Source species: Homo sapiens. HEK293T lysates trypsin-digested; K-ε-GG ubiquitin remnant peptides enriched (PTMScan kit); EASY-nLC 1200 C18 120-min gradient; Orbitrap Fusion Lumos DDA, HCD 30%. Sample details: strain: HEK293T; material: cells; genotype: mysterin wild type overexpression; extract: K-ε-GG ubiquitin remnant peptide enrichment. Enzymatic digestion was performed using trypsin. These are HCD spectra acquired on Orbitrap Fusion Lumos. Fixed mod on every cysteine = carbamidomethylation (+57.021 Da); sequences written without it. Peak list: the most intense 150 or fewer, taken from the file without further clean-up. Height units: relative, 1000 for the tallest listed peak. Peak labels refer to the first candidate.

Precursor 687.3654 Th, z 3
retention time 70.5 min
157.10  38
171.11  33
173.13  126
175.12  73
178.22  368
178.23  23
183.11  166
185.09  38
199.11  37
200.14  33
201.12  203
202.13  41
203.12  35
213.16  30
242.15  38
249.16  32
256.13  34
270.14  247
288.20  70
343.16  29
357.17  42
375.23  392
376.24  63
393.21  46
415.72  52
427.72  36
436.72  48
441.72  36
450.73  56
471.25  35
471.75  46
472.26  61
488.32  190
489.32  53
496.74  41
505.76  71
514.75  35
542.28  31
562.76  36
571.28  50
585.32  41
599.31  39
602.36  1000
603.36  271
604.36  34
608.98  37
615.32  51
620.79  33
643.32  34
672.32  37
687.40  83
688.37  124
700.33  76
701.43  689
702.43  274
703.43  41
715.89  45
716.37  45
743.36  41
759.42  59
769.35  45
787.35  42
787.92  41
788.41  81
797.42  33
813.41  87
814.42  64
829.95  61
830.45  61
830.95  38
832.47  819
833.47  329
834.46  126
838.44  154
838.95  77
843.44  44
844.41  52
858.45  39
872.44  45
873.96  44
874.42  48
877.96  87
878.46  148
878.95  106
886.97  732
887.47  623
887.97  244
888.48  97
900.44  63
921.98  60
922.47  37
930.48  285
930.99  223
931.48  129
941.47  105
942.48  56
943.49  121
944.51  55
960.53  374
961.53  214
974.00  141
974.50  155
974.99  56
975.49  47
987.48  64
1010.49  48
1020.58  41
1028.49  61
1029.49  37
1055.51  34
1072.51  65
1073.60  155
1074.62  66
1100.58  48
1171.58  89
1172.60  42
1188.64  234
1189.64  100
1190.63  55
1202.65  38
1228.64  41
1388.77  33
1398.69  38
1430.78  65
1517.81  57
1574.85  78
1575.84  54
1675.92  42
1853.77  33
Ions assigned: y1 (175.12) | y2 (288.20) | y3 (375.23) | y4 (488.32) | y5 (602.36) | y6 (701.43) | y7 (832.47) | y8 (960.53) | y9 (1073.60) | y10 (1188.64) | y11 (1430.78) | y11²⁺ (715.89) | y12 (1517.81) | y12²⁺ (759.42) | y13 (1574.85) | y13²⁺ (787.92) | y14²⁺ (838.44) | y15²⁺ (886.97) | y16²⁺ (930.48) | y17²⁺ (974.00) | b2 (201.12) | b8 (872.44) | b8²⁺ (436.72) | b9 (987.48) | b15²⁺ (843.44) | b17²⁺ (943.49) | y5-NH3 (585.32) | y8-H2O²⁺ (471.75) | y15-H2O²⁺ (877.96) | y15-NH3²⁺ (878.46) | y16-NH3²⁺ (921.98) | b2-H2O (183.11) | b3-H2O (270.14) | b8-H2O²⁺ (427.72) | a2 (173.13) | int. SP-CO (157.10) | int. PT-CO (171.11) | int. SP (185.09) | int. PT (199.11) | int. LQ (242.15) | int. PTG (256.13) | int. SPTG (343.16) | int. PTGSK[GG]D (700.33) | b2+i (202.13) | y3+i (376.24) | y4+i (489.32) | y5+i (603.36) | y5+2i (604.36) | y6+i (702.43) | y6+2i (703.43) | y7+i (833.47) | y15-NH3²⁺+i (878.95) | y15²⁺+i (887.47) | y15²⁺+2i (887.97) | y16²⁺+i (930.99) | y16²⁺+2i (931.48) | y8+i (961.53) | y17²⁺+i (974.50) | y10+i (1189.64)
Leading candidate: ISSPTGSK[GG]DLQMVNISLR, 0.99
Modified residues: a diglycine remnant of ubiquitin on K8
Matched intensity: 73%
Protein: Prohibitin-2 (PHB2, Q99623)
Protein positions: 90-107
Species: Homo sapiens
Observed mass: 2059.074 Da
Residues the ladder does not order: none